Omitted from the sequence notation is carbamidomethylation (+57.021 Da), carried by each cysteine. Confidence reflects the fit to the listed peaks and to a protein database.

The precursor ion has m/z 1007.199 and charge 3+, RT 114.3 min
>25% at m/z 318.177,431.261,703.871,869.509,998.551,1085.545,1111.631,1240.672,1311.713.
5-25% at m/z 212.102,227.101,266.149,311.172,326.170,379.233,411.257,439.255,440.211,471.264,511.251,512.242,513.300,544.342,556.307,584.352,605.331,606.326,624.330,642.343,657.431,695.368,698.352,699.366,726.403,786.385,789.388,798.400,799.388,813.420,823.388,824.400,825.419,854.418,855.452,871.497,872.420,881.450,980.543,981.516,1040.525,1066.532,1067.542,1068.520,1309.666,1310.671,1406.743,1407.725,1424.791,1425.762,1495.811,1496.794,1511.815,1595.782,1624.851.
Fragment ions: {"318.177": "y3 +GNK", "431.261": "y4 +I", "544.342": "y5 +I", "657.431": "y6 +L", "869.509": "y8 +PD", "998.551": "y9 +E", "1111.631": "y10 +L", "1240.672": "y11 +E", "1311.713": "y12 +A", "1424.791": "y13 +I", "1495.811": "y14 +A", "1624.851": "y15 +E", "556.307": "b5", "726.403": "b7 +GL", "855.452": "b8 +E", "1085.545": "b10 +TE", "698.352": "b13^2 +PNV", "1595.782": "b15 +EA", "798.400": "b15^2", "980.543": "y9-H2O", "981.516": "y9-NH3", "440.211": "b4-NH3", "1067.542": "b10-H2O", "1068.520": "b10-NH3", "789.388": "b15-H2O^2", "881.450": "b17-H2O^2", "212.102": "internal-PN", "227.101": "internal-EP", "311.172": "internal-PNV", "326.170": "internal-PDL", "439.255": "internal-PDLI", "511.251": "internal-PNVEA", "624.330": "internal-PNVEAI"}
Assignment: NVKDVGLETEPNVEAIAELEPDLIIGNK 99%
Formula: C132H219N33O47
Theoretical neutral mass: 3018.5761 Da
Bonds covered: 16 of 27
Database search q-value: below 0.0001
Neutral mass: 3018.575 Da

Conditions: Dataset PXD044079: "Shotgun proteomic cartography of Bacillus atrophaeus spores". The origin of the sample is Bacillus atrophaeus ATCC 9372. Sample details: strain: ATCC 9372; material: spores; extract: SDS-PAGE single band, trypsin digest. Enzyme: trypsin. MS instrument: Q Exactive HF.